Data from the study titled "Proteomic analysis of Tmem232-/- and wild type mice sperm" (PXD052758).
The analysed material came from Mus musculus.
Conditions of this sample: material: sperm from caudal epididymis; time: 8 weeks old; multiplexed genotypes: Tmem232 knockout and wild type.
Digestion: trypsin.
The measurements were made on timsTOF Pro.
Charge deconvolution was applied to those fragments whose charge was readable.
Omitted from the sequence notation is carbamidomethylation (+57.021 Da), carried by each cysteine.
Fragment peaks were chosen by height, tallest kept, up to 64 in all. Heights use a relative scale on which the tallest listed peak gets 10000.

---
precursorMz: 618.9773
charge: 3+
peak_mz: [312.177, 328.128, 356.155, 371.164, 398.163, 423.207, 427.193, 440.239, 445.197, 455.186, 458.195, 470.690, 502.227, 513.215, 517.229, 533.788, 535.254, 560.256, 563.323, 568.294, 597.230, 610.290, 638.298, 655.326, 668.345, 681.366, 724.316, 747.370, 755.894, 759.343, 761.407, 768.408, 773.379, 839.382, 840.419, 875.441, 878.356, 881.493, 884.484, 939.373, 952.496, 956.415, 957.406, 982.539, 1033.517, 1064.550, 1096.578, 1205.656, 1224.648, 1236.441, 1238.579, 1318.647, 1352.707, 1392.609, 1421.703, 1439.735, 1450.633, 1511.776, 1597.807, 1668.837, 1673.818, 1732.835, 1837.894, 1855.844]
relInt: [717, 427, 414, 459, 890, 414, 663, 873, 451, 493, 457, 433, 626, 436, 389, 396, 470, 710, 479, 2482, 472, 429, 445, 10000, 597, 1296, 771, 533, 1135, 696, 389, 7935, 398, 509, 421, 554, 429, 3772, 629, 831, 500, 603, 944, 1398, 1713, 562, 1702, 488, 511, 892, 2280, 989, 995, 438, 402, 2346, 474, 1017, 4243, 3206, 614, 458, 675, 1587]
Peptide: WASASQQNTLLSQQHR
Probability correct: 99%
Chemical formula: C78H123N27O26
Explained intensity: 63%
Bond coverage: 14 of 15
Source protein: IQ domain-containing protein N (Iqcn, A0A1D5RMD1)
Location: 1348-1363
Protein's organism: Mus musculus
Measured neutral mass: 1853.910 Da
Order not shown by the fragments: H15-R16
Explained peaks: y2 (312.18) | int(QQN) (371.16) | y3-NH3 (423.21) | y3 (440.24) | int(SQQN) (458.20) | y4 (568.29) | y5-NH3 (638.30) | y5 (655.33) | y11-NH3 2+ (668.35) | y13-NH3 2+ (747.37) | y13 2+ (755.89) | b7 (759.34) | y6 (768.41) | y7 (881.49) | b9-H2O (956.42) | b9-NH3 (957.41) | y8 (982.54) | y9 (1096.58) | y10 (1224.65) | y11 (1352.71) | y12-H2O (1421.70) | y12 (1439.74) | y14 (1597.81) | y15 (1668.84)